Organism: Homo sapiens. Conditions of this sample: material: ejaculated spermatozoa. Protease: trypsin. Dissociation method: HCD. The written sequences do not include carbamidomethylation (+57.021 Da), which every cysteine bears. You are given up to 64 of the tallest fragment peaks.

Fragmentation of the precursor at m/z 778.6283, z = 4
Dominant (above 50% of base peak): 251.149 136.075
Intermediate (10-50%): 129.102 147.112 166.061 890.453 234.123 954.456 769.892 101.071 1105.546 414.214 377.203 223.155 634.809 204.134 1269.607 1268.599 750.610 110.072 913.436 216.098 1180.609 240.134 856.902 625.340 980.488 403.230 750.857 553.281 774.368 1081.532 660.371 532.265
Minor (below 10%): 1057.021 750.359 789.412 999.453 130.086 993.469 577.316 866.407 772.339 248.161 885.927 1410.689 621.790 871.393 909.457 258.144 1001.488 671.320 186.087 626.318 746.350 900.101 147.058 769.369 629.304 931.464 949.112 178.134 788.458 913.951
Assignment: LHYGEN(deam)GVQKDVSQSSIYSQTEEKAQGK
Confidence in the match: 99%
Precursor mass error: +1.6 ppm
Intensity explained: 72%
Cleavages seen: 15 of 27
Source protein: Semenogelin-1 (SEMG1, P04279)
Taxon: Homo sapiens
Precursor neutral mass: 3110.484 Da
Order not shown by the fragments: G4-V8, K10-D11, S13-I17, S19-Q20, E23-K24, A25-Q26
Marked peaks: 101.071 (imm. Q), 110.072 (imm. H), 129.102 (y(1)-H2O), 130.086 (y(1)-NH3), 136.075 (imm. Y), 147.112 (y(1)), 186.087 (internal QG), 204.134 (y(2)), 216.098 (internal SQ), 223.155 (a(2)), 240.134 (internal EK-H2O), 251.149 (b(2)), 258.144 (internal EK), 403.230 (y(4)), 414.214 (b(3)), 553.281 (y(10)^2), 621.790 (b(11)^2), 634.809 (y(11)^2), 660.371 (y(6)), 671.320 (b(12)^2), 750.359 (y(27)^4), 750.610 (y(27)^4 13C), 750.857 (y(27)^4 13C2), 769.369 (y(14)-H2O^2), 774.368 (parent-NH3^4), 789.412 (y(7)), 856.902 (b(16)-H2O^2), 871.393 (b(8)), 885.927 (y(16)^2), 890.453 (y(8)), 900.101 (y(25)^3), 913.436 (b(17)-H2O^2), 954.456 (y(26)^3), 999.453 (b(9)), 1001.488 (y(9)-NH3), 1057.021 (y(19)^2), 1105.546 (y(10)), 1268.599 (y(11)), 1269.607 (y(11) 13C)